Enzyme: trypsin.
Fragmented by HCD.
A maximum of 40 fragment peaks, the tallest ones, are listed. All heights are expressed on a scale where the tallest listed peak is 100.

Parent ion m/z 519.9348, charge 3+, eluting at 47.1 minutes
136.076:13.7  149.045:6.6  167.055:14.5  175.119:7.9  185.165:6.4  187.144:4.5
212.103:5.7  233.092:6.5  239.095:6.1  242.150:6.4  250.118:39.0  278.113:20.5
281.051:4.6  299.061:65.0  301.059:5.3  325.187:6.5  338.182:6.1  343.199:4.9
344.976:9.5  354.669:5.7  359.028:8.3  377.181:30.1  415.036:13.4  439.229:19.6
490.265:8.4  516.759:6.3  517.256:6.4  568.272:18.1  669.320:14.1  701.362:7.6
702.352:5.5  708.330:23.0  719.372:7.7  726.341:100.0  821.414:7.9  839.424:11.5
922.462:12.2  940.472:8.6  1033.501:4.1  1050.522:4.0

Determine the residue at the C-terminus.
R, that is, arginine.

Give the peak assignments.
y1 (175.119) | y2 (338.182) | y3 (439.229) | y4 (568.272) | y5 (669.320) | y6 (726.341) | y7 (839.424) | y8 (940.472) | b2 (278.113) | b3 (377.181) | b4 (490.265) | b6 (719.372) | y6-H2O (708.330) | y6-H2O^2 (354.669) | y7-H2O (821.414) | y8-H2O (922.462) | y9-H2O (1050.522) | b6-H2O (701.362) | b6-NH3 (702.352) | a2 (250.118) | internal-LQ (242.150) | internal-LQT-H2O (325.187) | internal-LQT (343.199) | imm Y (136.076)

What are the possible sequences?
NYVLQTLGTETYR
Probability: 99%

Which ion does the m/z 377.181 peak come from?
m/z 377.181 represents b3, namely the first 3 residues (NYV), charge 1+.

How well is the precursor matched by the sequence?
The calculated m/z comes out at 519.9351, for an error of -0.6 ppm.